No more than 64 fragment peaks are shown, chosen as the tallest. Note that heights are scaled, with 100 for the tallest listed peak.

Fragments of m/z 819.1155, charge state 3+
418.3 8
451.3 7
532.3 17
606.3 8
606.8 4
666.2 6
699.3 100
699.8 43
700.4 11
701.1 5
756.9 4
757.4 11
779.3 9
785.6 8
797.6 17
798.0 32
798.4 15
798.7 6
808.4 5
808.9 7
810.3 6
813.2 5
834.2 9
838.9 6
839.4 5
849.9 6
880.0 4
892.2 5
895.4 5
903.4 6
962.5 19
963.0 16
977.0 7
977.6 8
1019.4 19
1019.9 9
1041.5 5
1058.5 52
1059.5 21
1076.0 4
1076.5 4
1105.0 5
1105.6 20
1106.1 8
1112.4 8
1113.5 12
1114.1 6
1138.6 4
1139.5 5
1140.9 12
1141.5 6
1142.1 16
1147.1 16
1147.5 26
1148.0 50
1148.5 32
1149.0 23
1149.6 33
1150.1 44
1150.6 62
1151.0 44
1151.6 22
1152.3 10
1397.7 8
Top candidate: [TMTpro]-LNPQWDGEK[TMTpro]LYQEAR 99%
Chemical formula: C98[13C]14H173N25[15N]4O32 | Theoretical neutral mass: 2454.3153 Da | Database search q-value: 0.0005 | Neutral mass: 2454.325 Da
Peak annotations: 418.3 (b1) | 532.3 (b2) | 606.3 (y7²⁺) | 666.2 (y5) | 699.3 (y9²⁺) | 756.9 (y10²⁺) | 757.4 (b4) | 779.3 (y6) | 813.2 (parent-H2O³⁺) | 838.9 (b9²⁺) | 849.9 (y11²⁺) | 895.4 (b10²⁺) | 962.5 (y13²⁺) | 977.0 (b11²⁺) | 1019.4 (y14²⁺) | 1058.5 (b6) | 1059.5 (b6 iso1) | 1105.6 (b13²⁺) | 1140.9 (b14²⁺) | 1397.7 (y9)

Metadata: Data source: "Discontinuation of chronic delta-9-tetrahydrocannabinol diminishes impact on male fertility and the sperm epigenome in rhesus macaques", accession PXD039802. The sample material stems from Macaca mulatta. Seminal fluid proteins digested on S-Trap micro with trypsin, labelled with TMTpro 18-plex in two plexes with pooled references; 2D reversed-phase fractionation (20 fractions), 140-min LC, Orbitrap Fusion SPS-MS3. Sample conditions: run type: fraction series; material: seminal fluid; mixed conditions: pre-THC, moderate THC, heavy THC and post-discontinuation samples plus pooled reference. Peptides were produced with trypsin as the protease. The peptides were measured on Orbitrap Fusion. Fragment tolerance: 0.5 m/z.